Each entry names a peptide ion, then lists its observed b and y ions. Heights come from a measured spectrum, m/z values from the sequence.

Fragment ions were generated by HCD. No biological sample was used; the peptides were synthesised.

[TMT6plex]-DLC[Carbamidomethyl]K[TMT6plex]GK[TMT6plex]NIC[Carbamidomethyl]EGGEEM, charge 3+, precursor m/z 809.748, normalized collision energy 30
[
150.058 / 0.462 (y1)
279.101 / 0.077 (y2)
345.197 / 1.000 (b1)
458.281 / 0.154 (b2)
488.289 / 0.269 (b4++)
516.799 / 0.115 (b5++)
618.312 / 0.115 (b3)
695.428 / 0.231 (b6++)
752.450 / 0.615 (b7++)
808.992 / 0.500 (b8++)
811.260 / 0.115 (y7)
889.007 / 0.231 (b9++)
905.466 / 0.115 (y12++)
953.528 / 0.385 (b10++)
982.039 / 0.154 (b11++)
985.481 / 0.192 (y13++)
1010.550 / 0.385 (b12++)
1042.023 / 0.615 (y14++)
1075.071 / 0.654 (b13++)
1139.592 / 0.154 (b14++)
]

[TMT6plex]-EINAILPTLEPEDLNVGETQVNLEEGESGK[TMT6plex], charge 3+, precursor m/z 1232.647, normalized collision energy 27
[
359.213 / 0.020 (b1)
376.276 / 0.060 (y1)
433.297 / 0.110 (y2)
472.297 / 0.030 (b2)
520.329 / 0.160 (y3)
586.340 / 0.020 (b3)
649.372 / 0.040 (y4)
657.377 / 0.080 (b4)
706.393 / 0.220 (y5)
709.870 / 0.010 (y11++)
760.394 / 0.010 (y12++)
770.461 / 0.380 (b5)
835.436 / 0.180 (y6)
853.426 / 0.040 (y14++)
883.545 / 1.000 (b6)
902.960 / 0.030 (y15++)
959.981 / 0.030 (y16++)
964.478 / 0.220 (y7)
1077.562 / 0.090 (y8)
1081.646 / 0.050 (b8)
1187.085 / 0.150 (y20++)
1191.605 / 0.320 (y9)
1194.729 / 0.110 (b9)
1290.674 / 0.120 (y10)
1323.772 / 0.380 (b10)
1407.198 / 0.050 (y24++)
1418.732 / 0.050 (y11)
1519.780 / 0.060 (y12)
1549.867 / 0.020 (b12)
1648.823 / 0.010 (y13)
1705.844 / 0.080 (y14)
1991.090 / 0.010 (b16)
]

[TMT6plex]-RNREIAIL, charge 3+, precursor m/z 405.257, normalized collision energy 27
[
132.102 / 0.350 (y1)
245.186 / 0.050 (y2)
328.711 / 0.050 (b3++)
393.233 / 0.080 (b4++)
449.775 / 0.100 (b5++)
485.293 / 1.000 (b6++)
541.835 / 0.510 (b7++)
]

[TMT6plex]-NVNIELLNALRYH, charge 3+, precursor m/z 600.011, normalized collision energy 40
[
156.077 / 0.380 (y1)
319.140 / 0.100 (y2)
330.185 / 0.030 (y5++)
344.213 / 0.230 (b1)
387.206 / 0.020 (y6++)
443.282 / 0.320 (b2)
443.748 / 0.020 (y7++)
475.241 / 0.060 (y3)
557.324 / 1.000 (b3)
588.325 / 0.120 (y4)
659.362 / 0.160 (y5)
670.409 / 0.430 (b4)
740.446 / 0.020 (b11++)
773.405 / 0.420 (y6)
799.451 / 0.680 (b5)
886.489 / 0.210 (y7)
912.535 / 0.150 (b6)
999.573 / 0.110 (y8)
1025.619 / 0.010 (b7)
1128.616 / 0.030 (y9)
]

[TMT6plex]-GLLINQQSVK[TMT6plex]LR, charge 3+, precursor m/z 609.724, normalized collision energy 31
[
175.119 / 0.740 (y1)
287.192 / 0.140 (b1)
288.203 / 0.100 (y2)
323.234 / 0.090 (y3++)
372.768 / 0.080 (y4++)
400.276 / 0.370 (b2)
416.284 / 0.110 (y5++)
480.314 / 0.110 (y6++)
513.360 / 0.910 (b3)
544.343 / 0.180 (y7++)
601.364 / 0.340 (y8++)
626.444 / 0.890 (b4)
645.461 / 0.110 (y3)
657.906 / 0.300 (y9++)
714.448 / 0.480 (y10++)
740.487 / 0.500 (b5)
744.529 / 0.100 (y4)
770.485 / 0.550 (b10++)
770.990 / 0.550 (y11++)
827.027 / 1.000 (b11++)
831.561 / 0.310 (y5)
868.545 / 0.260 (b6)
959.620 / 0.230 (y6)
996.604 / 0.090 (b7)
1087.678 / 0.080 (y7)
1201.721 / 0.180 (y8)
1314.806 / 0.040 (y9)
]

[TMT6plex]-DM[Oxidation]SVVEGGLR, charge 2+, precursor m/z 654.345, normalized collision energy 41
[
175.119 / 0.811 (y1)
288.203 / 0.042 (y2)
345.197 / 0.589 (b1)
402.246 / 1.000 (y4)
492.233 / 0.021 (b2)
531.289 / 0.116 (y5)
579.265 / 0.074 (b3)
630.357 / 0.147 (y6)
678.333 / 0.200 (b4)
729.425 / 0.484 (y7)
777.401 / 0.084 (b5)
816.457 / 0.411 (y8)
906.444 / 0.053 (b6)
963.493 / 0.042 (y9)
1020.487 / 0.084 (b8)
]

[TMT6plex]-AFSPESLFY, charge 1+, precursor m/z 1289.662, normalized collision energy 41
[
301.207 / 1.000 (b1)
329.150 / 0.030 (y2)
448.276 / 0.650 (b2)
535.308 / 0.430 (b3)
632.361 / 0.010 (b4)
761.403 / 0.180 (b5)
848.435 / 0.080 (b6)
]

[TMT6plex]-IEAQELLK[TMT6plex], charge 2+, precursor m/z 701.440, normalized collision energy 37
[
343.254 / 0.700 (b1)
376.276 / 1.000 (y1)
472.297 / 0.850 (b2)
489.360 / 0.510 (y2)
543.334 / 0.360 (b3)
602.444 / 0.430 (y3)
671.393 / 0.460 (b4)
731.486 / 0.310 (y4)
800.435 / 0.910 (b5)
859.545 / 0.230 (y5)
913.519 / 0.670 (b6)
930.582 / 0.370 (y6)
1026.603 / 0.310 (b7)
1059.625 / 0.520 (y7)
]

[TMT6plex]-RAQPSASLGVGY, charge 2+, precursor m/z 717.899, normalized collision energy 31
[
182.081 / 0.090 (y1)
239.103 / 0.190 (y2)
338.171 / 0.020 (y3)
386.271 / 0.030 (b1)
395.193 / 0.010 (y4)
420.748 / 0.050 (b6++)
457.308 / 0.010 (b2)
464.264 / 0.200 (b7++)
520.806 / 0.180 (b8++)
549.317 / 1.000 (b9++)
585.367 / 0.140 (b3)
598.851 / 0.320 (b10++)
627.362 / 0.220 (b11++)
769.452 / 0.020 (b5)
840.489 / 0.060 (b6)
850.430 / 0.020 (y9)
927.521 / 0.130 (b7)
1040.605 / 0.100 (b8)
1097.626 / 0.460 (b9)
1196.695 / 0.060 (b10)
1253.716 / 0.050 (b11)
]